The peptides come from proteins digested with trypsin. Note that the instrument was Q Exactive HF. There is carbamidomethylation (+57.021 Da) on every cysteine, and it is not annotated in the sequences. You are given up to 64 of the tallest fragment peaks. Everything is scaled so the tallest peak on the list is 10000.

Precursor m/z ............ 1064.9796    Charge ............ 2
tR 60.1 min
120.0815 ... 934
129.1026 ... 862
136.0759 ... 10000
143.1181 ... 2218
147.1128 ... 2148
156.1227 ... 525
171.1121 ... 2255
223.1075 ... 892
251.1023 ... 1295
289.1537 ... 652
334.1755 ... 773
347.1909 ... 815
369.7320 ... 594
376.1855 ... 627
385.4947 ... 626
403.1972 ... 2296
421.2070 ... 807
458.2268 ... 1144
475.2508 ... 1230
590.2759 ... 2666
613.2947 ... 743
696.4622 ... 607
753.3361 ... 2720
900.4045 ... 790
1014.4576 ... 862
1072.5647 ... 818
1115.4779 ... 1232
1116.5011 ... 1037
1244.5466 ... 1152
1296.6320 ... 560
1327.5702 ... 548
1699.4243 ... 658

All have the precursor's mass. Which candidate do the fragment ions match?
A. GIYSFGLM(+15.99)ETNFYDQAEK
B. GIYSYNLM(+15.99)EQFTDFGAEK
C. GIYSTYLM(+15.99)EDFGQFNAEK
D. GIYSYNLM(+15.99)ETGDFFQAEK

Choose A, GIYSFGLM(+15.99)ETNFYDQAEK.

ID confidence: 99%
Fragment matches:
  147.1128 y1
  347.1909 y3
  475.2508 y4
  590.2759 y5
  753.3361 y6
  900.4045 y7
  1244.5466 y10
  171.1121 b2
  334.1755 b3
  421.2070 b4
  1014.4576 b9
  129.1026 y1-H2O
  458.2268 y4-NH3
  1327.5702 y11-CH4SO
  403.1972 b4-H2O
  143.1181 a2
  223.1075 internal YS-CO
  251.1023 internal YS
  120.0815 immonium F
  136.0759 immonium Y